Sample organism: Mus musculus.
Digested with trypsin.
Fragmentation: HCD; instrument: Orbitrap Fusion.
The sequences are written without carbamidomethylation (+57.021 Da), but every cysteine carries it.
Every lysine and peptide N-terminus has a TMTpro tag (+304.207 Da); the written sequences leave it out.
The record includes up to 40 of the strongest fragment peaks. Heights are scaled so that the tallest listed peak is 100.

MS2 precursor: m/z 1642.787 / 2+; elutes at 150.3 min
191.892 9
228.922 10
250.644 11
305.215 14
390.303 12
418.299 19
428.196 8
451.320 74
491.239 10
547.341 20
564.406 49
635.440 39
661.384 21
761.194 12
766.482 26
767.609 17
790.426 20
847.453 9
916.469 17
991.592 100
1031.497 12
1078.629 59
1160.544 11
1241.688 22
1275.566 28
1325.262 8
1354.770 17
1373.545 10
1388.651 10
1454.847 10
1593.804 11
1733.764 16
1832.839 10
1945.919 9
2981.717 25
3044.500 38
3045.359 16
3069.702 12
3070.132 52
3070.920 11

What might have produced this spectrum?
{"LENEGS(ph)DEDIETDVLYSPQMALK": 0.99}

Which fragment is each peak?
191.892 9 unknown
228.922 10 unknown
250.644 11 unknown
305.215 14 whole tag
390.303 12 a1
418.299 19 b1
428.196 8 int. PQMA
451.320 74 y1
491.239 10 unknown
547.341 20 b2
564.406 49 y2
635.440 39 y3
661.384 21 b3
761.194 12 unknown
766.482 26 y4
767.609 17 unknown
790.426 20 b4
847.453 9 b5
916.469 17 b6-H3PO4
991.592 100 y6
1031.497 12 b7-H3PO4
1078.629 59 y7
1160.544 11 b8-H3PO4
1241.688 22 y8
1275.566 28 b9-H3PO4
1325.262 8 unknown
1354.770 17 y9
1373.545 10 b9
1388.651 10 b10-H3PO4
1454.847 10 unknown
1593.804 11 parent-H3PO4²⁺
1733.764 16 b13-H3PO4
1832.839 10 b14-H3PO4
1945.919 9 b15-H3PO4
2981.717 25 unknown
3044.500 38 unknown
3045.359 16 unknown
3069.702 12 unknown
3070.132 52 unknown
3070.920 11 unknown

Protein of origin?
Protein O-GlcNAcase (Oga, Q9EQQ9), residues 359 to 381.